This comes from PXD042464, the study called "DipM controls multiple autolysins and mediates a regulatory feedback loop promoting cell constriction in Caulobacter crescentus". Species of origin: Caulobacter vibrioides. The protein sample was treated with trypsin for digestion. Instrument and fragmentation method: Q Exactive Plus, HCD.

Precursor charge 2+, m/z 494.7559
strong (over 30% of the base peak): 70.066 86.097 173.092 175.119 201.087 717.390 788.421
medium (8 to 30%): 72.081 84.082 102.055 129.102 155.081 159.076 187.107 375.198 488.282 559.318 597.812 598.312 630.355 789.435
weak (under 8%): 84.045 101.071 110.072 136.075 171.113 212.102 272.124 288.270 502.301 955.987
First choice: AEASAALAER
ID confidence: secure, 99%
Formula: C40H69N13O16
Calculated mass: 987.4985 Da
Backbone bonds with an ion: 7 of 9
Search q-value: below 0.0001
From protein: EF hand domain protein (CCNA_02838, A0A0H3CBK9)
Species: Caulobacter vibrioides
Observed mass: 987.497 Da
Residues whose order the peaks leave open: A1-E2, A8-E9
Assigned peaks: 84.05 -> imm(E-H2O), 86.10 -> imm(L/I), 102.06 -> imm(E), 159.08 -> int AS, 173.09 -> a2, 175.12 -> y1, 201.09 -> b2, 272.12 -> b3, 375.20 -> y3, 488.28 -> y4, 559.32 -> y5, 630.36 -> y6, 717.39 -> y7, 788.42 -> y8